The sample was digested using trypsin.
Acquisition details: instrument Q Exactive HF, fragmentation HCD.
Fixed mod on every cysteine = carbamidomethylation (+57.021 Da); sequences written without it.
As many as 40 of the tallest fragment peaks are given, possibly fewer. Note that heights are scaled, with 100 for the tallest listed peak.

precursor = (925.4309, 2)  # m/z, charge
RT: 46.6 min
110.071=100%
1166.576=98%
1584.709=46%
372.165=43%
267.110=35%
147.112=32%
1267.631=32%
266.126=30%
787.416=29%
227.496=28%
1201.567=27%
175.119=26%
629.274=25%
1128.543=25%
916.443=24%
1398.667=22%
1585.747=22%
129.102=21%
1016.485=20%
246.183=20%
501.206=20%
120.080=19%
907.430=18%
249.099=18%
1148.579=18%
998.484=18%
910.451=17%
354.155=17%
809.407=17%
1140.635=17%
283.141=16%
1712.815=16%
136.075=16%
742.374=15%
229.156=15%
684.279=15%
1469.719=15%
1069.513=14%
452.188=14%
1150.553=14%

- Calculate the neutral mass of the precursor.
  Computed: 1848.847 Da. Method: (m/z − 1.00728) × 2.

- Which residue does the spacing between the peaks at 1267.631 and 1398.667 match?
  The gap comes to 131.036. The residue that fits is methionine (M), residue mass 131.040.

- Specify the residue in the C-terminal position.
  R, that is, arginine.

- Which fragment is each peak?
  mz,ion
175.119,y1 +R
998.484,y8
1069.513,y9 +A
1166.576,y10 +P
1267.631,y11 +T
1398.667,y12 +M
1469.719,y13 +A
1584.709,y14 +D
1712.815,y15 +Q
266.126,b2 +HQ
452.188,b4 +DA
684.279,b6 +MT
249.099,b2-NH3
110.071,imm H
120.080,imm F

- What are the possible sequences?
  HQDAMTPAGLAFFQCR (99%)

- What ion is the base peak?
  The peak at m/z 110.071 comes from imm H, that is, the immonium ion of histidine.